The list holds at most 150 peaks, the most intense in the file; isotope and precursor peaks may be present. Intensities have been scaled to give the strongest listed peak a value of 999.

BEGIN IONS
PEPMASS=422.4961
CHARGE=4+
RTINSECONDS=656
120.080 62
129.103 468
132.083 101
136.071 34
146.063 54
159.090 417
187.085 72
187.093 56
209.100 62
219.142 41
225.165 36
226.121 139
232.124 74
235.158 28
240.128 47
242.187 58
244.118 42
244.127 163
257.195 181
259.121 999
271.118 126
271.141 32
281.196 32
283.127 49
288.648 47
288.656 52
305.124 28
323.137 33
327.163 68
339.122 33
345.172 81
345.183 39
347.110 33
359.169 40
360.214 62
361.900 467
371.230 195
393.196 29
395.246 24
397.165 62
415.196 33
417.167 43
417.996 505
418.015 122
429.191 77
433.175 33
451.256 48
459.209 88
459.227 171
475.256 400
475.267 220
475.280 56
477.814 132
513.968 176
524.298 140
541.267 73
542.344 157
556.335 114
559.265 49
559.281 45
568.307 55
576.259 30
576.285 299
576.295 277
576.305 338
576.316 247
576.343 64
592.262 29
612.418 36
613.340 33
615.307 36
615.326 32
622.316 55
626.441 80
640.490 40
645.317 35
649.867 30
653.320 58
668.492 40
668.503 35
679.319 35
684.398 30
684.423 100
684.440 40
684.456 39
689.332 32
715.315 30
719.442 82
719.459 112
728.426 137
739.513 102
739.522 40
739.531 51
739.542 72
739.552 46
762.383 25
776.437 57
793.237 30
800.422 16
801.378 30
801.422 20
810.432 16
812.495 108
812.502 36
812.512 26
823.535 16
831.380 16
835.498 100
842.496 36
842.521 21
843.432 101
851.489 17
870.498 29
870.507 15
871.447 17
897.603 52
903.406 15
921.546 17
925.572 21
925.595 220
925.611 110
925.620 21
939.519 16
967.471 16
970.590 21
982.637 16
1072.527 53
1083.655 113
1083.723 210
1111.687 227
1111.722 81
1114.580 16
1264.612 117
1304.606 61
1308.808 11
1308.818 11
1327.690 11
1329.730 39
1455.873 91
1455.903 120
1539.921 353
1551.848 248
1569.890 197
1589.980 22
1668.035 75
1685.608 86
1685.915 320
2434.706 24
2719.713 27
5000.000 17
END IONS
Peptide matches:
1) LKKKGIAWWTDKNV (prob. 99%)
PTMs: none
Chemical formula: C80H127N21O19
Calculated monoisotopic mass: 1685.9617 Da
Error: -3.8 ppm
Share of listed intensity explained: 23%
Cleavages seen: 8 of 13
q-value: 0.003
Protein: Cell cycle control protein 50A (TMEM30A, Q9NV96)
Protein positions: 199-212
Measured neutral mass: 1685.955 Da
Peak assignments: Imm-W = 159.090 | b2 = 242.187 | y5(2+) = 288.656 | b9(3+) = 371.230 | precursor-H2O(4+) = 417.996 | y4 = 475.256 | b9(2+) = 556.335 | y5-NH3 = 559.265 | y5 = 576.295 | a6 = 640.490 | b6 = 668.492 | b12(2+) = 728.426 | b7 = 739.522 | y6 = 762.383 | b13-H2O(2+) = 776.437 | a8 = 897.603 | b8 = 925.595 | b9 = 1111.687 | y9-H2O = 1114.580 | b12 = 1455.873 | b13 = 1569.890

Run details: The biological material was derived from Homo sapiens. The sample: run type: fraction series; strain: IHW09004; material: HLA-homozygous B lymphoblastoid cells; medium: RPMI with 15% fetal bovine serum and sodium pyruvate; extract: HLA-DQ-bound peptides (SPVL3 antibody affinity eluate); fraction: RP-HPLC fraction 21. Sample preparation did not include digestion with a protease. Measured on TripleTOF 5600.